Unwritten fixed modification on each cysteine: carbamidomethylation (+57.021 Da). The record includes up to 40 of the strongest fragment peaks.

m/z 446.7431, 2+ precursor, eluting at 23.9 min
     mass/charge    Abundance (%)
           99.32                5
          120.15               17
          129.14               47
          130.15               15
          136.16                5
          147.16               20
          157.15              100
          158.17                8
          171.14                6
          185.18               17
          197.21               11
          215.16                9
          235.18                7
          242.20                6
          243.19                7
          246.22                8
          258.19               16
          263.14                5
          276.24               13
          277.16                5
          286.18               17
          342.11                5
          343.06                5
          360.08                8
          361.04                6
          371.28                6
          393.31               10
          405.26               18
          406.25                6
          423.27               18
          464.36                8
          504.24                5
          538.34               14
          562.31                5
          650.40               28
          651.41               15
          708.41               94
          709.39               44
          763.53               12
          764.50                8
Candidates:
#1 AIGLDFEK (confidence 99%)
PTMs: none
Chemical formula: C41H65N9O13
Error: +1.6 ppm
Matched intensity: 66%
Bond coverage: 6 of 7
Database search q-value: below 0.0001
Source protein: SMC domain protein (Nmar_1245, A9A1G2)
Protein positions: 125-132
Taxon: Nitrosopumilus maritimus
Observed mass: 891.472 Da
Residues the ladder does not order: A1-I2
Interpreted peaks: F immonium at 120.15; y1-H2O at 129.14; y1 at 147.16; a2 at 157.15; b2 at 185.18; b3 at 242.20; y2-H2O at 258.19; y2 at 276.24; y3-H2O at 405.26; y3 at 423.27; y4 at 538.34; y5 at 651.41; y6 at 708.41; y6 13C at 709.39

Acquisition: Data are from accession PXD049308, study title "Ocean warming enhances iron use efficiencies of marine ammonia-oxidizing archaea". The sample was sourced from Nitrosopumilus maritimus SCM1. Recorded for this sample: strain: SCM1; material: whole cells; medium: trace metal clean medium with 1 mM ammonia. The proteins were cleaved with trypsin. Data were collected on Orbitrap Fusion. Low-resolution MS/MS; allow 0.5 m/z on fragment masses.